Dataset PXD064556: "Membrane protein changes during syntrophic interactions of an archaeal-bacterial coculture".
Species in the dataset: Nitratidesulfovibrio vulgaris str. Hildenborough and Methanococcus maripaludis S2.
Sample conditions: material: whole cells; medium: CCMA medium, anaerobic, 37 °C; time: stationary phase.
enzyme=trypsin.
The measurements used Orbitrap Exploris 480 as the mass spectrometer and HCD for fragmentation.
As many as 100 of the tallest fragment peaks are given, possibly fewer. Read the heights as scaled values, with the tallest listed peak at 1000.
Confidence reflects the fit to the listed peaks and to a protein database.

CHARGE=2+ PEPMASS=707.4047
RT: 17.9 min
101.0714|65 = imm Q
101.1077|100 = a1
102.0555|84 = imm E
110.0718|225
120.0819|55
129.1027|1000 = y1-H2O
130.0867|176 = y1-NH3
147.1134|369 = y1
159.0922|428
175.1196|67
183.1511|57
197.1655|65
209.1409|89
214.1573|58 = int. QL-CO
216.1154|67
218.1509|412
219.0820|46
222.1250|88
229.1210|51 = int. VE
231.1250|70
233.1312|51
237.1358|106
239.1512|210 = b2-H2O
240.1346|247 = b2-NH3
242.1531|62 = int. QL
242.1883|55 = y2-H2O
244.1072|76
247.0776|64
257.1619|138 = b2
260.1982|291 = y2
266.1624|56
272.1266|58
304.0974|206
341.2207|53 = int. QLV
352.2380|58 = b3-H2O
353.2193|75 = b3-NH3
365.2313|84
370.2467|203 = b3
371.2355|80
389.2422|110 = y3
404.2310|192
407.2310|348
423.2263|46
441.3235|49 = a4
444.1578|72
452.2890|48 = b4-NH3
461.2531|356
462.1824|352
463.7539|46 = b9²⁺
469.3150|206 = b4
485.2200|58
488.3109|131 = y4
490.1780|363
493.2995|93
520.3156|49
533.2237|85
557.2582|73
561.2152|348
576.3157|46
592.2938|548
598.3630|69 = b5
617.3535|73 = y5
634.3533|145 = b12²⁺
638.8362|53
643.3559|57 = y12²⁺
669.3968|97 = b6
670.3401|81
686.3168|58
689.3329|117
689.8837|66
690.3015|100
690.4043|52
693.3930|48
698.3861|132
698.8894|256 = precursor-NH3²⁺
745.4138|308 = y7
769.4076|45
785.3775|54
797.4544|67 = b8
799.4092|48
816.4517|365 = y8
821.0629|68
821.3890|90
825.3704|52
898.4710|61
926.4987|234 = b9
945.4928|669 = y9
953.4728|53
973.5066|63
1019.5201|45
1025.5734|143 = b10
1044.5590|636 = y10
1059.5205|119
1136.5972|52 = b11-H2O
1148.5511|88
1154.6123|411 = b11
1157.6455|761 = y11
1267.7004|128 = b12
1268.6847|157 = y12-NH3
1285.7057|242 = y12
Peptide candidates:
* KQLVEAGAEVEIK, confident
Mods: none
Molecular formula: C62H108N16O21
Calculated mass: 1412.7875 Da
Error: +5.2 ppm
Share of listed intensity explained: 56%
Bonds covered: 11 of 12
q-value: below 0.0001
From protein: Large ribosomal subunit protein bL12 (rplL, Q727C8)
Measured neutral mass: 1412.795 Da
Stretches of unproven order: G7-A8